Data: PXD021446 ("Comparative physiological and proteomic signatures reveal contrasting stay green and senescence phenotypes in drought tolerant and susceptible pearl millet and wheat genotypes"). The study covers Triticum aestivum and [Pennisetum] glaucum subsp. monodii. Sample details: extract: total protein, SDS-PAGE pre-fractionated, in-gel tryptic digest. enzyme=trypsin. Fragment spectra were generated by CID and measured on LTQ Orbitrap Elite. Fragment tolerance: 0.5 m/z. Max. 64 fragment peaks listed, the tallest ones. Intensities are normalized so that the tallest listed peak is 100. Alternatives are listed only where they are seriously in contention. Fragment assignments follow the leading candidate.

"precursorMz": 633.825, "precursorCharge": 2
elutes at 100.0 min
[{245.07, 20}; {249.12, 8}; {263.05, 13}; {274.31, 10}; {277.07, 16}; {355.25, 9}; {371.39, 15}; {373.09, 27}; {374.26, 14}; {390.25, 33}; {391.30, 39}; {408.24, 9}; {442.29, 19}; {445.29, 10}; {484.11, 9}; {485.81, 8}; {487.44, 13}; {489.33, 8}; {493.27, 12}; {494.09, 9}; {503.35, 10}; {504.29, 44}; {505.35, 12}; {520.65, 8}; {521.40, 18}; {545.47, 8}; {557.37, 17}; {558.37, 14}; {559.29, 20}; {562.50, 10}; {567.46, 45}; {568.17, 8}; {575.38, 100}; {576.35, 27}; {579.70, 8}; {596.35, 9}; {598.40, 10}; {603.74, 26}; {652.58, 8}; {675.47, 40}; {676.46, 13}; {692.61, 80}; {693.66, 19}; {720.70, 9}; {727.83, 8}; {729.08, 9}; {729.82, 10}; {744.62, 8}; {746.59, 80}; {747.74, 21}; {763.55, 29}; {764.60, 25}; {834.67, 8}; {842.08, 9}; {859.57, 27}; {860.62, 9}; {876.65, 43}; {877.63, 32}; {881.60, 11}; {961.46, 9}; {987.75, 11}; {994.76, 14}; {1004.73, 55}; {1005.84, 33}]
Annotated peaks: 390.25 is b3, 391.30 is y3, 503.35 is b4-H2O, 504.29 is y4, 505.35 is y4 13C, 521.40 is b4, 557.37 is y5-H2O, 567.46 is b9++, 575.38 is y5, 576.35 is y5 13C, 675.47 is b5-NH3, 676.46 is b5-NH3 13C, 692.61 is b5, 693.66 is b5 13C, 746.59 is y6, 747.74 is y6 13C, 763.55 is b6, 859.57 is b7-NH3 or y7-H2O, 876.65 is b7, 987.75 is b8-NH3, 1004.73 is b8, 1005.84 is b8 13C
Candidates:
#1 LYLMK[+43.0058]ALQED (prob. 0.90)
Modifications: carbamylation on K5
Formula: C56H91N13O18S
Share of listed intensity explained: 61%
Bond coverage: 7 of 9
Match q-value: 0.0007
Neutral mass: 1265.635 Da
Order not fixed by the main ion series: L1-L3